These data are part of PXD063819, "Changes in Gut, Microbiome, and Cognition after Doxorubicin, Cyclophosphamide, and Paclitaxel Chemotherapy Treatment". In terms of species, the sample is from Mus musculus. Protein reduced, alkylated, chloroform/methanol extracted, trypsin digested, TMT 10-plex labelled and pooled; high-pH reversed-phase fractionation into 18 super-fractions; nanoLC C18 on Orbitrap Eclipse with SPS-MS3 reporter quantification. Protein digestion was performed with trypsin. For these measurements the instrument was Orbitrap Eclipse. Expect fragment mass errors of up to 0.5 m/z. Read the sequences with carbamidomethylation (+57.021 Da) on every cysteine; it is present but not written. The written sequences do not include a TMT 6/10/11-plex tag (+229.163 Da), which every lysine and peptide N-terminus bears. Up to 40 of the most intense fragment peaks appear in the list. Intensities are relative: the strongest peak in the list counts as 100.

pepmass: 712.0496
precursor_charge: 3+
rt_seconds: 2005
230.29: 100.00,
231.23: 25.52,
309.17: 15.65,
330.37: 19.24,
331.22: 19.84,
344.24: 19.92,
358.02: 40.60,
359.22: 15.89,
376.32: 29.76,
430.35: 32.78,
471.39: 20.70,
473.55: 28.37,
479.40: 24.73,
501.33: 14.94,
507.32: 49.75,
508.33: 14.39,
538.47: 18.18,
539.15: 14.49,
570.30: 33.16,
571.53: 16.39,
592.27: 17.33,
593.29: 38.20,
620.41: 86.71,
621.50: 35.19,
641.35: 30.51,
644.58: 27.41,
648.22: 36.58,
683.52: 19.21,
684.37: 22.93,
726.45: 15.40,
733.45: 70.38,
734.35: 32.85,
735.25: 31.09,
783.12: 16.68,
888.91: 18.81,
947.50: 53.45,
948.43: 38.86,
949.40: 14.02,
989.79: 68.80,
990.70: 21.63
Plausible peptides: {"GGYIIPTQQPDVTTTASR": "good"}
Matched intensity: 34%
From protein: Sucrase-isomaltase, intestinal (Sis, F8VQM5)
Residues: 783-800
Protein's organism: Mus musculus
Precursor neutral mass: 2133.127 Da
Fragment assignments: 947.50 y(9)+, 538.47 y(10)++, 344.24 b(2)+, 507.32 b(3)+, 620.41 b(4)+, 733.45 b(5)+, 508.33 b(3)+ 13C, 621.50 b(4)+ 13C, 734.35 b(5)+ 13C, 948.43 y(9)+ 13C